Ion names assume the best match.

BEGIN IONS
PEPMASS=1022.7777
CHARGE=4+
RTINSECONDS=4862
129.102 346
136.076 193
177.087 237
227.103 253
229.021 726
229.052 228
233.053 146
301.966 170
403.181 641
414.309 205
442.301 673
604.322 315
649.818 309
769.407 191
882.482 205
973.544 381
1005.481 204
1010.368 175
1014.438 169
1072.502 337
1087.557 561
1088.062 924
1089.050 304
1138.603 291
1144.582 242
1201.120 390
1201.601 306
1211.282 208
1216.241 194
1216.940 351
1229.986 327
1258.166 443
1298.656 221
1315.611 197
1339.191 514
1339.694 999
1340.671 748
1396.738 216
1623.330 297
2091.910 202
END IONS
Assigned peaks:
m/z 136.076: imm(Y)
m/z 177.087: y2
m/z 403.181: y4
m/z 414.309: a4
m/z 442.301: b4
m/z 649.818: b12 2+
m/z 769.407: b7
m/z 882.482: b8
m/z 1087.557: y19 2+
m/z 1088.062: y19 2+ isotope
m/z 1138.603: b11
m/z 1201.120: y21 2+
m/z 1298.656: b12
m/z 1315.611: y11
m/z 1339.191: y23 2+
m/z 1339.694: y23 2+ isotope
Proposed peptide: KLTVPDDIAANC(+57.02)IYLNIPNKGHVLLHRTPEEYPESA, probability 0.90
Formula: C182H287N49O56S
Source protein: N(G),N(G)-dimethylarginine dimethylaminohydrolase 1 (DDAH1, O94760)
Protein positions: 211-246
Order taken from the database: K1-V4, P5-D7, A9-N11, Y14-L15, N16-I17, P18-L25, H26-Y32, P33-E34, S35-A36

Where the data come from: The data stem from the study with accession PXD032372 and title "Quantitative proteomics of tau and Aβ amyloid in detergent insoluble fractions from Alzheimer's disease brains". The sample derives from Homo sapiens. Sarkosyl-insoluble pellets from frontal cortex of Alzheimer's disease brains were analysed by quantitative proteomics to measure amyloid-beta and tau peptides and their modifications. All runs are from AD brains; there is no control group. Experimental condition: material: frontal cortex; clinical group: Alzheimer's disease. The protease used was Lys-N. Data were collected with HCD fragmentation on Orbitrap Eclipse.